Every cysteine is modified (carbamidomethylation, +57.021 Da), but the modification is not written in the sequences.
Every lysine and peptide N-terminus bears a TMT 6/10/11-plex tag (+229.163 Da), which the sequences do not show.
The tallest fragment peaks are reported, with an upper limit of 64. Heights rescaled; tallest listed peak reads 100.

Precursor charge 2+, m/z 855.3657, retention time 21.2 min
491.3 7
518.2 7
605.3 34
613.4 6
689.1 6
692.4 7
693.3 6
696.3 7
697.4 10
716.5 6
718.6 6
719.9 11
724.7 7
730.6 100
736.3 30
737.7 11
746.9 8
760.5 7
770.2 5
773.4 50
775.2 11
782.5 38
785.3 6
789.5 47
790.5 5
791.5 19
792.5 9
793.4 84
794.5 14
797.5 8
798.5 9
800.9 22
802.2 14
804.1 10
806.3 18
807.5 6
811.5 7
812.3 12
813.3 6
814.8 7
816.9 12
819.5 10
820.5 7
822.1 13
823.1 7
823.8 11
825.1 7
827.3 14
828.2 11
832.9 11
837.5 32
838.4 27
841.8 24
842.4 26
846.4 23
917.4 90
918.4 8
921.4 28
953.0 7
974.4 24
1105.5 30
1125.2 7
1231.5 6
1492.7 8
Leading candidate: QCSPSQGPCCTAQ [99%]
Modified residues: only the fixed ones
Precursor mass error: -0.1 ppm
Share of listed intensity explained: 40%
Backbone bonds with an ion: 7 of 12
Source protein: Disintegrin and metalloproteinase domain-containing protein 10 (ADAM10, O14672)
Protein positions: 502-514
Observed mass: 1708.717 Da
Residues whose order the peaks leave open: Q1-C2, P4-S5, P8-C9, C10-T11, A12-Q13
Labelled peaks: 518.2 is b2 | 605.3 is b3 | 736.3 is y6 | 775.2 is y7-H2O | 789.5 is b5 | 790.5 is b5 isotope | 793.4 is y7 | 794.5 is y7 isotope | 846.4 is p-H2O++ | 917.4 is b6 | 918.4 is b6 isotope | 921.4 is y8 | 974.4 is b7 | 1105.5 is y10 | 1231.5 is b9 | 1492.7 is b11

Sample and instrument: Organism: Homo sapiens. Sample conditions: fraction: 5. The digest was prepared with trypsin. Acquired on Orbitrap Fusion Lumos with CID. Expect fragment mass errors of up to 0.5 m/z.